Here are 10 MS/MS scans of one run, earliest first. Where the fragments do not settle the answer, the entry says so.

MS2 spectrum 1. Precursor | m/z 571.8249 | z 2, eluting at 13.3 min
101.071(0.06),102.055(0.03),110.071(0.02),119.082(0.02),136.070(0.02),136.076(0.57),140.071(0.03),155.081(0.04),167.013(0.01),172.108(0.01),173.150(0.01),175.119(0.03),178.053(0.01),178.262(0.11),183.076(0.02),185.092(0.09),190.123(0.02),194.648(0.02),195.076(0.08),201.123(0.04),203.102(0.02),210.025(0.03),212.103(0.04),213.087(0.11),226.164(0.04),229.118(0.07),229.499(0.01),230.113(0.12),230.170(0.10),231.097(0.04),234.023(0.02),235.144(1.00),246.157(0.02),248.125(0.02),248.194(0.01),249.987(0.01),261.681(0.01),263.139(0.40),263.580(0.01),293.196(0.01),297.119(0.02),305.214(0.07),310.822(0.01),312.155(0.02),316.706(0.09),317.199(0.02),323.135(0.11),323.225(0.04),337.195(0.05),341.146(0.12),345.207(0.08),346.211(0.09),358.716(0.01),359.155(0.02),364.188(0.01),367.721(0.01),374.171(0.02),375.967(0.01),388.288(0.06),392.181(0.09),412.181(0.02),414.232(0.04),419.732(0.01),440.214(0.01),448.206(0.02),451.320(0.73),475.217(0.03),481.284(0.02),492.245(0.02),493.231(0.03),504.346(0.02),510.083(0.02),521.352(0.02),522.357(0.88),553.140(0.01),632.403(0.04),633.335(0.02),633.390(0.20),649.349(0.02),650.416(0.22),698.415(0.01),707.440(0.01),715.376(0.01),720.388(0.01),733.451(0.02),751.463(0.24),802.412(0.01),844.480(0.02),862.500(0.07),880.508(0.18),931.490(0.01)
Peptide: YVETQAK(+304.21)
Conf.: 0.98
Peaks accounted for: 451.32 (y1), 522.36 (y2), 650.42 (y3), 751.46 (y4), 880.51 (y5), 263.14 (b2), 392.18 (b3), 493.23 (b4), 504.35 (y2-H2O), 632.40 (y3-H2O), 633.39 (y3-NH3), 733.45 (y4-H2O), 367.72 (y4-NH3++), 862.50 (y5-H2O), 481.28 (y6-H2O++), 374.17 (b3-H2O), 475.22 (b4-H2O), 235.14 (a2), 364.19 (a3), 201.12 (int VE-CO), 203.10 (int ET-CO), 212.10 (int TQ-H2O), 213.09 (int ET-H2O), 229.12 (int VE), 230.11 (int TQ), 231.10 (int ET), 341.15 (int ETQ-H2O), 359.16 (int ETQ), 101.07 (imm. Q), 102.06 (imm. E), 136.08 (imm. Y), 305.21 (intact tag)

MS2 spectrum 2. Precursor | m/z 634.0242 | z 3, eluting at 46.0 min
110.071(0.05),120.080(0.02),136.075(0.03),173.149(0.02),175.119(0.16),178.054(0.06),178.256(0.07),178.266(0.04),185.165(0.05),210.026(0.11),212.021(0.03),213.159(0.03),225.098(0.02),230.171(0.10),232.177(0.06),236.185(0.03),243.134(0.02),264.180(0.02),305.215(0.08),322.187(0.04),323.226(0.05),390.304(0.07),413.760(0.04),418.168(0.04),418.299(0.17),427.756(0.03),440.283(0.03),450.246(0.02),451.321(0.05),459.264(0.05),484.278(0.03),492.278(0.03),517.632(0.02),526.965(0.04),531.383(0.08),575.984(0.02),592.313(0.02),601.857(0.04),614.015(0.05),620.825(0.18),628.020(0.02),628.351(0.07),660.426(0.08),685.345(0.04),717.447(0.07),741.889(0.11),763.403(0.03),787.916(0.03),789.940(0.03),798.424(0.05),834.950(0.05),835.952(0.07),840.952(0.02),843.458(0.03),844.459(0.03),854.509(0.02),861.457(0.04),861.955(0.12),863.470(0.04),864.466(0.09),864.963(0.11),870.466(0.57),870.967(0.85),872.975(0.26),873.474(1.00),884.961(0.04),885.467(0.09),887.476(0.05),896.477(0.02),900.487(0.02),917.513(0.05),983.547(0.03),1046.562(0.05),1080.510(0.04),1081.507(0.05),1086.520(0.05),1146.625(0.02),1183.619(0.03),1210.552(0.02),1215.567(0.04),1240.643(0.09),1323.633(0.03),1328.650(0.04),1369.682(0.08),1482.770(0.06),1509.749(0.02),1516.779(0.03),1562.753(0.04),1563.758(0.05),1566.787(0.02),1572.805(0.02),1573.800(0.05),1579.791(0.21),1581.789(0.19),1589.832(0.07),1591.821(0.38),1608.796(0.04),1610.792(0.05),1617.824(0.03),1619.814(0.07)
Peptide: (+304.21)-LLEGK(+304.21)DYIFR with a potassium ion in place of a proton (+37.956 Da); the site is not settled
Conf.: 0.90
Peaks accounted for: 175.12 (y1), 322.19 (y2), 1183.62 (y6), 592.31 (y6++), 1240.64 (y7), 620.83 (y7++), 1369.68 (y8), 685.35 (y8++), 1482.77 (y9), 741.89 (y9++), 418.30 (b1), 531.38 (b2), 660.43 (b3), 717.45 (b4), 789.94 (b8++), 863.47 (b9++), 390.30 (a1), 628.02 (parent-H2O+++), 628.35 (parent-NH3+++), 120.08 (imm. F), 136.08 (imm. Y), 305.22 (intact tag)

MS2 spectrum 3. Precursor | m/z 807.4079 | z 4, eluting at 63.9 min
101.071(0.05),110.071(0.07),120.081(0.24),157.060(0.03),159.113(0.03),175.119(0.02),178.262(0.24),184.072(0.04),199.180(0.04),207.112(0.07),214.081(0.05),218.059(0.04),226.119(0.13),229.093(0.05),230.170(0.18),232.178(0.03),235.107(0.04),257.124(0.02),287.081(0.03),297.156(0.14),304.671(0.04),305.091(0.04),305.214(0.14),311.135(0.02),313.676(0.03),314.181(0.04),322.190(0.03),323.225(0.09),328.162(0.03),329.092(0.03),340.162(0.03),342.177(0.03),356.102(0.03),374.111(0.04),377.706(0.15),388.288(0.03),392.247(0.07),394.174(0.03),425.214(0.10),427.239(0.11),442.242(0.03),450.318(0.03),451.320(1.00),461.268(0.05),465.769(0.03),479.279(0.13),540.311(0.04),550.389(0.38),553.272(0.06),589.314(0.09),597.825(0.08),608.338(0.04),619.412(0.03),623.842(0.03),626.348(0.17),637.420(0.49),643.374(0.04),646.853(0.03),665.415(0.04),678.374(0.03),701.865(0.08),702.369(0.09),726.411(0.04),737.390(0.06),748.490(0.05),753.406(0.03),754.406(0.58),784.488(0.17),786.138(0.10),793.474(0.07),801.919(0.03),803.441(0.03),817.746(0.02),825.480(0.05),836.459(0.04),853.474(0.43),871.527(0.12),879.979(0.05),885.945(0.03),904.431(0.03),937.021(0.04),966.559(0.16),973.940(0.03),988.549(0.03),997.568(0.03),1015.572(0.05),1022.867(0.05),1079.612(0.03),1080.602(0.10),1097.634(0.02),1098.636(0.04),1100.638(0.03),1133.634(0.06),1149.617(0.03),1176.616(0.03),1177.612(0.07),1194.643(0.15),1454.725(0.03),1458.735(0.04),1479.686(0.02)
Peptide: (+304.21)-SSFQVLNNPQAQQGC(+57.02)SC(+57.02)GSSFSVK(+304.21) isolated at M+1
Conf.: 0.98
Peaks accounted for: 451.32 (y1), 550.39 (y2), 637.42 (y3), 784.49 (y4), 871.53 (y5), 1015.57 (y7), 1479.69 (y11), 392.25 (b1), 479.28 (b2), 626.35 (b3), 754.41 (b4), 853.47 (b5), 966.56 (b6), 1080.60 (b7), 1194.64 (b8), 619.41 (y3-H2O), 997.57 (y7-H2O), 461.27 (b2-H2O), 608.34 (b3-H2O), 1177.61 (b8-NH3), 726.41 (a4), 825.48 (a5), 207.11 (int SF-CO), 218.06 (int GC(+57.02)), 226.12 (int PQ), 229.09 (int NN), 235.11 (int SF), 257.12 (int QQ), 287.08 (int GC(+57.02)S-H2O), 297.16 (int PQA), 305.09 (int GC(+57.02)S), 328.16 (int QAQ), 340.16 (int NPQ), 342.18 (int LNN), 425.21 (int PQAQ), 553.27 (int PQAQQ), 101.07 (imm. Q), 120.08 (imm. F), 305.21 (intact tag)

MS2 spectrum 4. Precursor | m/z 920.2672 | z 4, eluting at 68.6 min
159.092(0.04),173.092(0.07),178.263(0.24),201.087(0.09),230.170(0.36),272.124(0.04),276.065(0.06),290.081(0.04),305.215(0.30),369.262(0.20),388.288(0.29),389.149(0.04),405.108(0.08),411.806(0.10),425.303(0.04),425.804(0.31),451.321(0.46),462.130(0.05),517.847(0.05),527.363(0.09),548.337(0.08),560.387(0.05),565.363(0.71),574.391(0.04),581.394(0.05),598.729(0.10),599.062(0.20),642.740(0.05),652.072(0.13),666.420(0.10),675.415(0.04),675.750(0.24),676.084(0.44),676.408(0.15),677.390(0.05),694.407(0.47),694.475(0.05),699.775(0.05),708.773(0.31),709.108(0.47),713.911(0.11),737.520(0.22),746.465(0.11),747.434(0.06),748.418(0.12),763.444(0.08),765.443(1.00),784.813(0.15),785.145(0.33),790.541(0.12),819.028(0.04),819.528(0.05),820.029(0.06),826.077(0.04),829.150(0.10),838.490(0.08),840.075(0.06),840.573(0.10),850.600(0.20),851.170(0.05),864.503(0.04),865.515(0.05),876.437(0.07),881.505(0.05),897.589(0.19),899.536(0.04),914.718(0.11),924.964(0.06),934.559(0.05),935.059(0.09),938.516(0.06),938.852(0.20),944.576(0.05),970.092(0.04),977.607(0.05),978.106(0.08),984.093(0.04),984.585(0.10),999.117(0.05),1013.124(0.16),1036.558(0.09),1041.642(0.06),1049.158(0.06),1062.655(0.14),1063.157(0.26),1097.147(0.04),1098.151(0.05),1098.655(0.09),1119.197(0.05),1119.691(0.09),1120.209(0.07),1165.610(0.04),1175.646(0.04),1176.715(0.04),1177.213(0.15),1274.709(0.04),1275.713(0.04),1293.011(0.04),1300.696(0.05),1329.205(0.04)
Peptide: (+304.21)-K(+304.21)IPSLK(+304.21)VDC(+57.02)AVLDC(+57.02)EDGVAENK(+304.21) isolated at M+1
Conf.: 0.99
Peaks accounted for: 451.32 (y1), 565.36 (y2), 694.41 (y3), 765.44 (y4), 864.50 (y5), 1036.56 (y7), 1165.61 (y8), 737.52 (b1), 369.26 (b1++), 850.60 (b2), 425.80 (b2++), 517.85 (b4++), 574.39 (b5++), 790.54 (b6++), 527.36 (b6+++), 840.08 (b7++), 560.39 (b7+++), 897.59 (b8++), 598.73 (b8+++), 977.61 (b9++), 652.07 (b9+++), 1013.12 (b10++), 675.75 (b10+++), 1062.66 (b11++), 708.77 (b11+++), 1119.20 (b12++), 746.47 (b12+++), 1176.72 (b13++), 784.81 (b13+++), 938.52 (b17+++), 548.34 (y2-NH3), 747.43 (y4-H2O), 748.42 (y4-NH3), 173.09 (int AE-CO), 201.09 (int AE), 272.12 (int DGV), 276.07 (int DC(+57.02)), 290.08 (int C(+57.02)E), 389.15 (int LDC(+57.02)), 405.11 (int DC(+57.02)E), 462.13 (int C(+57.02)EDG), 944.58 (int PSLK(+304.21)VD), 305.22 (intact tag), 599.06 (b8+++ isotope), 676.08 (b10+++ isotope), 709.11 (b11+++ isotope), 785.15 (b13+++ isotope), 840.57 (b7++ isotope), 938.85 (b17+++ isotope), 978.11 (b9++ isotope), 1063.16 (b11++ isotope), 1119.69 (b12++ isotope), 1177.21 (b13++ isotope)

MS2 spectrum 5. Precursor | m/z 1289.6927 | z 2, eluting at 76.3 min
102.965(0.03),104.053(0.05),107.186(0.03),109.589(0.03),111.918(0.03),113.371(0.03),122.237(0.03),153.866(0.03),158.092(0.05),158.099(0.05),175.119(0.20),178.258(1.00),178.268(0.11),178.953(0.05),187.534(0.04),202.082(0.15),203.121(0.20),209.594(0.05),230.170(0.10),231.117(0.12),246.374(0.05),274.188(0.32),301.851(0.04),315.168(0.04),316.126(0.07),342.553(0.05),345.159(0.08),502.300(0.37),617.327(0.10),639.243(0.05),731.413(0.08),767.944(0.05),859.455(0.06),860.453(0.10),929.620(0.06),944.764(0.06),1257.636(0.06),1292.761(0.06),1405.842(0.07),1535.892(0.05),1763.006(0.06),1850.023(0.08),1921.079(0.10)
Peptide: MVNSNLASVEELK(+304.21)EIDVEVR
Conf.: 0.90
Peaks accounted for: 175.12 (y1), 274.19 (y2), 502.30 (y4), 617.33 (y5), 859.46 (y7), 231.12 (b2), 345.16 (b3), 158.09 (y1-NH3), 203.12 (a2), 315.17 (int SNL), 316.13 (int NSN), 104.05 (imm. M)

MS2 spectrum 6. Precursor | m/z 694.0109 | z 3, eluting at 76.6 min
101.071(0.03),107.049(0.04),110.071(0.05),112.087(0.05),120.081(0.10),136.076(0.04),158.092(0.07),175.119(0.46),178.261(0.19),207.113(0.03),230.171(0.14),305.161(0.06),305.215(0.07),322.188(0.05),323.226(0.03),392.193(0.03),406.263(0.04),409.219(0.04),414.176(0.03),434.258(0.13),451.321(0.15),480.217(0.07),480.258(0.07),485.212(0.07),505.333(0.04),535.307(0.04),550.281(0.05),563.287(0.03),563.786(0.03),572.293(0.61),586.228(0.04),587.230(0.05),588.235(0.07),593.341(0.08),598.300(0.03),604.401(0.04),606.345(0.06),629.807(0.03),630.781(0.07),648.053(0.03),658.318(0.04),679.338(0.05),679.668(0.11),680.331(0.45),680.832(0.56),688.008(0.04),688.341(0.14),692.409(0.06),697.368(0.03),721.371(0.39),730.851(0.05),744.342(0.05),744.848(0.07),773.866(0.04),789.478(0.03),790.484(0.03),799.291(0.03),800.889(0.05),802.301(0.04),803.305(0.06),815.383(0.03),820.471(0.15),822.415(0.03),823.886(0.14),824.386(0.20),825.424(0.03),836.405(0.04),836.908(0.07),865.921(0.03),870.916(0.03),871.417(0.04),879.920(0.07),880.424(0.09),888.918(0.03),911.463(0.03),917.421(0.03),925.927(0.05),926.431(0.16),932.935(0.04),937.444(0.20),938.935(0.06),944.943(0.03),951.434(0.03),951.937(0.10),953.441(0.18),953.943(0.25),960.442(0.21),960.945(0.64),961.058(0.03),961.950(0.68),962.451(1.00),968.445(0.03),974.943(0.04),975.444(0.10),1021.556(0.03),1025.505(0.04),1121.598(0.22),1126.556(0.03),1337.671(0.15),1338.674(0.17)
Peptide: (+304.21)-ETADTDTAEQVIASFR with a sodium ion in place of a proton (+21.982 Da); the site is not settled
Conf.: 0.90
Peaks accounted for: 175.12 (y1), 322.19 (y2), 409.22 (y3), 480.26 (y4), 593.34 (y5), 692.41 (y6), 820.47 (y7), 572.29 (y10++), 629.81 (y11++), 680.33 (y12++), 823.89 (y15++), 434.26 (b1), 535.31 (b2), 606.35 (b3), 721.37 (b4), 822.42 (b5), 937.44 (b6), 158.09 (y1-NH3), 305.16 (y2-NH3), 392.19 (y3-NH3), 1025.51 (y9-NH3), 1126.56 (y10-NH3), 563.29 (y10-H2O++), 563.79 (y10-NH3++), 406.26 (a1), 688.01 (parent-H2O+++), 688.34 (parent-NH3+++), 101.07 (imm. Q), 112.09 (imm. R-NH3), 120.08 (imm. F), 305.22 (intact tag), 680.83 (y12++ isotope), 824.39 (y15++ isotope)

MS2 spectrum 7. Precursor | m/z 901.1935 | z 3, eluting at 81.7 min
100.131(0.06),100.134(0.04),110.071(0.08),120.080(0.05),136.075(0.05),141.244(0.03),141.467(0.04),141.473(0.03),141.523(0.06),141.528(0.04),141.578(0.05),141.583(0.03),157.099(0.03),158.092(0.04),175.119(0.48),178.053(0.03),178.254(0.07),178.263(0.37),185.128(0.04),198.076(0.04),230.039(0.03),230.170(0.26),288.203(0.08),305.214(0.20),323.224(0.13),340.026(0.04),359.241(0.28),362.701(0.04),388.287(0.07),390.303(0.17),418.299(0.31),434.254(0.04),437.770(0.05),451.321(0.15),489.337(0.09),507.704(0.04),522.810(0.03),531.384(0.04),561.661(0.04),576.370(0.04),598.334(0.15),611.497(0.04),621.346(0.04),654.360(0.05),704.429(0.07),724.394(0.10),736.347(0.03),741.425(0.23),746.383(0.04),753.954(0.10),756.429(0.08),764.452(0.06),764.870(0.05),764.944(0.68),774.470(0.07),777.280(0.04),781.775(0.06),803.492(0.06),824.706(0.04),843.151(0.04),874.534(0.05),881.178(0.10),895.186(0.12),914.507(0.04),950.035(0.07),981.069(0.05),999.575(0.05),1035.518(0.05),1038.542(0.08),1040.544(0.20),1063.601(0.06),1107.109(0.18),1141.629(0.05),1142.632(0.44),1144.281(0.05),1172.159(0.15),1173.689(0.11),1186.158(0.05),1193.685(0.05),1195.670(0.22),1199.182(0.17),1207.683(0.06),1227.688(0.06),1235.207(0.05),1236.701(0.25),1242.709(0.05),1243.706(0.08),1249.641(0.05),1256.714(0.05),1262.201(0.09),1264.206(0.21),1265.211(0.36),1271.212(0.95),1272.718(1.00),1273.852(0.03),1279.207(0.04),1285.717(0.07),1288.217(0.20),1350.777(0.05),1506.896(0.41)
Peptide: (+304.21)-IASQVAALDLGYK(+304.21)PGVEAIR, carrying a sodium ion in place of a proton (+21.982 Da) at an undetermined site
Conf.: 0.90
Peaks accounted for: 175.12 (y1), 288.20 (y2), 359.24 (y3), 741.43 (y7), 1506.90 (y11), 753.95 (y11++), 914.51 (y14++), 950.04 (y15++), 999.58 (y16++), 1063.60 (y17++), 1107.11 (y18++), 1142.63 (y19++), 418.30 (b1), 489.34 (b2), 576.37 (b3), 704.43 (b4), 803.49 (b5), 874.53 (b6), 1195.67 (b9), 981.07 (b13++), 1172.16 (b17++), 1207.68 (b18++), 158.09 (y1-NH3), 724.39 (y7-NH3), 362.70 (y7-NH3++), 1199.18 (b18-NH3++), 390.30 (a1), 895.19 (parent-H2O+++), 136.08 (imm. Y), 305.21 (intact tag)

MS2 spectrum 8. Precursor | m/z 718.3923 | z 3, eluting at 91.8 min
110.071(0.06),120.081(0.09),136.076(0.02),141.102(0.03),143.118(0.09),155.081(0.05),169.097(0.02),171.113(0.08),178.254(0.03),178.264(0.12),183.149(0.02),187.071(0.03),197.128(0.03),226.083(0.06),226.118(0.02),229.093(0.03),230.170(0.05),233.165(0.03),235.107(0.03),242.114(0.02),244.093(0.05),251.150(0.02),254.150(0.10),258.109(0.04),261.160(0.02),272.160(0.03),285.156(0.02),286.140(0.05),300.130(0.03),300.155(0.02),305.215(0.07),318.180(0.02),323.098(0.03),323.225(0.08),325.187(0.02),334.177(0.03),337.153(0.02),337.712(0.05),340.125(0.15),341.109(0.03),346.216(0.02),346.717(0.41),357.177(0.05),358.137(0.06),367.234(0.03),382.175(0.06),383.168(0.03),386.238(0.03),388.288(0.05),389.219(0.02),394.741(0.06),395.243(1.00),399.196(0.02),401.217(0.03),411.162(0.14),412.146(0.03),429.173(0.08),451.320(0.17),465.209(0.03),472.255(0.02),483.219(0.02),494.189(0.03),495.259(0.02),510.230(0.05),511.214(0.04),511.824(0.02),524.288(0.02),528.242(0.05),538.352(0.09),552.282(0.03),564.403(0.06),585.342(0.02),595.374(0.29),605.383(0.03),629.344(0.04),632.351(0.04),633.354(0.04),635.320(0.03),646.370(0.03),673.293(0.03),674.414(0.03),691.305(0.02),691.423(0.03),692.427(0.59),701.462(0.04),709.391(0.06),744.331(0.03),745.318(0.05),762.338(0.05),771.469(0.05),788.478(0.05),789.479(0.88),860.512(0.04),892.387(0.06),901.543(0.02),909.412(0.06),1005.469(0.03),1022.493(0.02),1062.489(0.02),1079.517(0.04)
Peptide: ENNAVYAFLGLTAPPGSK(+304.21)
Conf.: 0.99
Peaks accounted for: 451.32 (y1), 538.35 (y2), 595.37 (y3), 692.43 (y4), 346.72 (y4++), 789.48 (y5), 395.24 (y5++), 860.51 (y6), 244.09 (b2), 358.14 (b3), 429.17 (b4), 528.24 (b5), 691.31 (b6), 762.34 (b7), 909.41 (b8), 1022.49 (b9), 1079.52 (b10), 674.41 (y4-H2O), 337.71 (y4-H2O++), 771.47 (y5-H2O), 386.24 (y5-H2O++), 226.08 (b2-H2O), 340.13 (b3-H2O), 341.11 (b3-NH3), 411.16 (b4-H2O), 412.15 (b4-NH3), 510.23 (b5-H2O), 511.21 (b5-NH3), 673.29 (b6-H2O), 744.33 (b7-H2O), 745.32 (b7-NH3), 892.39 (b8-NH3), 1005.47 (b9-NH3), 1062.49 (b10-NH3), 141.10 (int AP-CO), 143.12 (int AV-CO), 155.08 (int PG), 169.10 (int AP), 171.11 (int AV), 229.09 (int NN), 233.17 (int FL-CO), 235.11 (int YA), 242.11 (int PGS), 254.15 (int GLT-H2O), 261.16 (int FL), 272.16 (int GLT), 285.16 (int NAV), 300.13 (int NNA), 318.18 (int FLG), 334.18 (int AVY), 382.18 (int YAF), 389.22 (int AFLG), 399.20 (int NNAV), 495.26 (int YAFL), 120.08 (imm. F), 136.08 (imm. Y), 305.22 (intact tag)

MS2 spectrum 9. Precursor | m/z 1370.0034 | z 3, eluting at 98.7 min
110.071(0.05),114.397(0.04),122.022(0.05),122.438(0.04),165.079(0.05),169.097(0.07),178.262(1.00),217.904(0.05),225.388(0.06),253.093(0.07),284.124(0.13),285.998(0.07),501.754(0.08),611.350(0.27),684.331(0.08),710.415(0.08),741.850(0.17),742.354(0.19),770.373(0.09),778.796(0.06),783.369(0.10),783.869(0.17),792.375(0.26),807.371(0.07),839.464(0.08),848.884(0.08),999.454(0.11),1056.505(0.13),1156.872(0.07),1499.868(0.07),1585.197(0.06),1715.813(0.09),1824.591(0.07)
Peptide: (+304.21)-AHC(+57.02)LSEVEHDTMPADLPAIAADFVEDQEVC(+57.02)K(+304.21) isolated at M+2
Conf.: 0.85
Peaks accounted for: 611.35 (y2), 710.42 (y3), 839.46 (y4), 501.75 (b6++), 684.33 (b9++), 741.85 (b10++), 792.38 (b11++), 999.45 (b15++), 783.37 (b11-H2O++), 848.88 (b12-H2O++), 284.12 (int PAD), 110.07 (imm. H), 742.35 (b10++ isotope), 783.87 (b11-H2O++ isotope)

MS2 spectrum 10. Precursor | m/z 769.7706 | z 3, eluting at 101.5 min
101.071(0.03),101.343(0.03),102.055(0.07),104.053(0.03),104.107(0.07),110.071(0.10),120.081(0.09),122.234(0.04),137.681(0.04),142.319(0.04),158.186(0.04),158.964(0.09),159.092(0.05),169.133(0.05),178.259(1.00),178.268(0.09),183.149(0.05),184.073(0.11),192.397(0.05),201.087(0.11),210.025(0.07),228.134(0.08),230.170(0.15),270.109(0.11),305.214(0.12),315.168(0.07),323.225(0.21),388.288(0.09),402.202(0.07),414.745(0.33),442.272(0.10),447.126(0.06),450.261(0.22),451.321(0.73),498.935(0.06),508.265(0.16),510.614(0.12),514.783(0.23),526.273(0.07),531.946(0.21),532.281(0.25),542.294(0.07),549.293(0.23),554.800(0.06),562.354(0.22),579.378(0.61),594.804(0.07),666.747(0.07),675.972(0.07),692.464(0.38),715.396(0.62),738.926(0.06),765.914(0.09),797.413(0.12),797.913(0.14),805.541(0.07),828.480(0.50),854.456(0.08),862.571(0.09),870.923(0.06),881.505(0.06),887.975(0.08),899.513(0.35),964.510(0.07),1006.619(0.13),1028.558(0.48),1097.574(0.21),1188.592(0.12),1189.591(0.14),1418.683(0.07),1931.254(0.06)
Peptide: (+304.21)-EVAE(-18.01)LAEC(+57.02)IGSGLIQK(+304.21)
Conf.: 0.45
Also possible: (+304.21)-E(-18.01)VAELAEC(+57.02)IGSGLIQK(+304.21), probability 0.45
Peaks accounted for (top candidate): 451.32 (y1), 579.38 (y2), 692.46 (y3), 805.54 (y4), 862.57 (y5), 1006.62 (y7), 715.40 (b4), 828.48 (b5), 899.51 (b6), 1028.56 (b7), 1188.59 (b8), 562.35 (y2-NH3), 881.51 (b6-H2O), 201.09 (int AE), 315.17 (int IGSG), 101.07 (imm. Q), 102.06 (imm. E), 305.21 (intact tag), 1189.59 (b8 isotope)

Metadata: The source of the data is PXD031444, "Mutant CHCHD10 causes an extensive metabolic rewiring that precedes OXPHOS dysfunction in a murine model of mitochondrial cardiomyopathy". Taxonomy: Mus musculus. Experimental condition: material: heart. Enzymatic digestion was performed using trypsin. Setup: Orbitrap Fusion Lumos, HCD.